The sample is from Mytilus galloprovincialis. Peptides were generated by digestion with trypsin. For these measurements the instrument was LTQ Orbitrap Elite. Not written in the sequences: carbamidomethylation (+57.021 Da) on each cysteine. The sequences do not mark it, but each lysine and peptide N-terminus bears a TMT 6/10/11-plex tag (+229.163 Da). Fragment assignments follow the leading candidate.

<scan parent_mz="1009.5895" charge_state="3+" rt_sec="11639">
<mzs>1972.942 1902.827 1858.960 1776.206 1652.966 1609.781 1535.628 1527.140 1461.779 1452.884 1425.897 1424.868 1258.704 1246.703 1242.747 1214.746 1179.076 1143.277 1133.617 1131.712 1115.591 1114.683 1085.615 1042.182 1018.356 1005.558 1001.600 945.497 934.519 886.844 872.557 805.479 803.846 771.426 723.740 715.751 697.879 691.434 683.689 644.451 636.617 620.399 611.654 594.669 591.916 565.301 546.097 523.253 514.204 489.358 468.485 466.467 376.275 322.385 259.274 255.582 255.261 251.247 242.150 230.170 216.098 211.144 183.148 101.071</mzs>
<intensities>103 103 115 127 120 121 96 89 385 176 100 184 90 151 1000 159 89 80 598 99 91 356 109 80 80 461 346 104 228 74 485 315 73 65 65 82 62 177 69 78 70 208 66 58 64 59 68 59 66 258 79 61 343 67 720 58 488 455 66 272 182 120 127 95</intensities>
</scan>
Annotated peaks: 376.28 is y1 +K, 489.36 is y2 +L, 620.40 is y3 +M, 691.43 is y4 +A, 805.48 is y5 +N, 934.52 is y6 +E, 1005.56 is y7 +A, 1133.62 is y8 +Q, 1246.70 is y9 +L, 1461.78 is y11 +SQ, 644.45 is b2 +GK, 872.56 is b4 +LN[Deamidated], 1001.60 is b5 +E, 1114.68 is b6 +L, 1242.75 is b7 +Q, 1452.88 is b9 +PL, 1214.75 is a7, 183.15 is internal PL-CO, 211.14 is internal PL, 216.10 is internal SQ, 242.15 is internal LQ, 101.07 is imm. Q, 230.17 is intact tag
Best hit: GKLN[Deamidated]ELQPLISQLQAENAMLK
Match probability: 98%
Next best: n/a
Formula: C126[13C]12H235N30[15N]3O39S | Intensity explained: 57% | Cleavages seen: 16 of 20 | Source protein: Uncharacterized protein (MGAL_10B077567, A0A8B6HIW0) | Neutral mass: 3025.747 Da